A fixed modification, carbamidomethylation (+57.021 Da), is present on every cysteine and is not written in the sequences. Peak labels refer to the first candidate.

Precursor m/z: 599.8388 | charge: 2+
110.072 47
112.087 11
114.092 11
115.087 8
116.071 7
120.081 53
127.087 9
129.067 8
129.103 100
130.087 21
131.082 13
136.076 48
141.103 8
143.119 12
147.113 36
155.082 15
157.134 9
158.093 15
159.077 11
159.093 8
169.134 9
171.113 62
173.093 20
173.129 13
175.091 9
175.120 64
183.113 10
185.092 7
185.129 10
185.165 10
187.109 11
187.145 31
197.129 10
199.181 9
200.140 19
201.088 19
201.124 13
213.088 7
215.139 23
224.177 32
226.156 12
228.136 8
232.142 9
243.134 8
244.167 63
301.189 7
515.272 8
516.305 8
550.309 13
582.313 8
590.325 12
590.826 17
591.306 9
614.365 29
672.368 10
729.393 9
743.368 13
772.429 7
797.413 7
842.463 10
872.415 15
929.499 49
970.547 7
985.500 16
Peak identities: y1 147.11 | y2 244.17 | y9 929.50 | y1-H2O 129.10 | y1-NH3 130.09 | y2-H2O 226.16 | a1 114.09 | precursor-H2O++ 590.83
Possible peptides: {"(+42.01)-VKGDVDVSLPK": 0.35}
Measured neutral mass: 1197.663 Da

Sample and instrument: The sample under study is from Homo sapiens. Digestion: trypsin. The mass spectrometer used for acquisition was Q Exactive HF.